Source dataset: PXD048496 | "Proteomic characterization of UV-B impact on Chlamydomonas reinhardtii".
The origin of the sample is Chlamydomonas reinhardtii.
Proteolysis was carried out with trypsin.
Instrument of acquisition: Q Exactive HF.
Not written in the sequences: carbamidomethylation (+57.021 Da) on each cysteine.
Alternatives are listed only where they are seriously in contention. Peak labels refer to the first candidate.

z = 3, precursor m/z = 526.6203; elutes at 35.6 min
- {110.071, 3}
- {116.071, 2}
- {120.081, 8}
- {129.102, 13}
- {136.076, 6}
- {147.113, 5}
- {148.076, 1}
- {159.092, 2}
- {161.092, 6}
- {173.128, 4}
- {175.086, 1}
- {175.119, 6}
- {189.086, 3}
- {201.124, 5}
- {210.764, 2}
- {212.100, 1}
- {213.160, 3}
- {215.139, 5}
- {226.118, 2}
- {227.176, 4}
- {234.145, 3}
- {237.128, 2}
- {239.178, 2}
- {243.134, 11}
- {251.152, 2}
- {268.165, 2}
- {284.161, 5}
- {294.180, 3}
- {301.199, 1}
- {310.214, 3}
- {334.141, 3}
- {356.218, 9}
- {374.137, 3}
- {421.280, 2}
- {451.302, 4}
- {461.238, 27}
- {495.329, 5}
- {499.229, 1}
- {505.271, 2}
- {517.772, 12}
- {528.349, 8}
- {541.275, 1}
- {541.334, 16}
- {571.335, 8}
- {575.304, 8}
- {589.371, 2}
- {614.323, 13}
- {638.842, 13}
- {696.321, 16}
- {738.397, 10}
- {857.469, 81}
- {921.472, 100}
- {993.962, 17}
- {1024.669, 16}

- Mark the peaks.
  y8 = 921.47, y8-CH4SO = 857.47, y8++ = 461.24, y6 = 696.32, y1-H2O = 129.10, y11++ = 638.84, y9++ = 517.77, internal-LLE = 356.22, y3++ = 161.09, b3-H2O = 284.16, y1 = 147.11, b2 = 189.09, y2 = 234.15

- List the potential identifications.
  TSLLELPKVEM(+15.99)SSK, 99%

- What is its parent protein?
  Uncharacterized protein (CHLRE_01g020350v5, A8HPU2), residues 174 to 187.

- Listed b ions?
  b2.